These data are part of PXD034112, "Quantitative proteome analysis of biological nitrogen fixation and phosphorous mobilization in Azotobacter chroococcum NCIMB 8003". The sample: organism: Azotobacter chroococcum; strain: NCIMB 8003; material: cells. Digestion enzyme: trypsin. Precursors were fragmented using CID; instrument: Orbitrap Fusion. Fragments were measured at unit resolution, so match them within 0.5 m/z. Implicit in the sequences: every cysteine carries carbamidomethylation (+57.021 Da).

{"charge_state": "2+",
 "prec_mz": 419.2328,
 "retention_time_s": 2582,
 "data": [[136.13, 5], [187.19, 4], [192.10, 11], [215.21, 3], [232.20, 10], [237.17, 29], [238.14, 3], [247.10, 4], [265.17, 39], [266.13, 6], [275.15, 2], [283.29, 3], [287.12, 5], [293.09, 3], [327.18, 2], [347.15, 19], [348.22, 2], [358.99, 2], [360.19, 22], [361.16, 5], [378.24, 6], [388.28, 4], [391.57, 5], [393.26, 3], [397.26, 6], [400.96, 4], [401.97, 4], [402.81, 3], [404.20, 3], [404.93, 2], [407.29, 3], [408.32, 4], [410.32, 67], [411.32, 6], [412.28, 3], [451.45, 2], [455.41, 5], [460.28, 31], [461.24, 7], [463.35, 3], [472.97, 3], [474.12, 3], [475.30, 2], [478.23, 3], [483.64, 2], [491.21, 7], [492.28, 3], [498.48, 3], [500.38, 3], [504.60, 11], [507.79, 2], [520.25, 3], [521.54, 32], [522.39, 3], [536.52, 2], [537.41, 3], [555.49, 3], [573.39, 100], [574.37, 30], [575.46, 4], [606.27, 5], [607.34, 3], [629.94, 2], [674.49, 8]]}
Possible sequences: {"YTLLDGR": 0.50, "YTLIDGR": 0.50}
The I/L forms fit the peaks equally well.
Matched peaks for the first candidate: y2+ at 232.20, a2+ at 237.17, b2-H2O+ at 247.10, b2+ at 265.17, y3+ at 347.15, b3-H2O+ at 360.19, b3-H2O+ isotope at 361.16, b3+ at 378.24, parent-H2O++ at 410.32, y4+ at 460.28, y4+ isotope at 461.24, y5+ at 573.39, y5+ isotope at 574.37, b5+ at 606.27, b5+ isotope at 607.34, y6+ at 674.49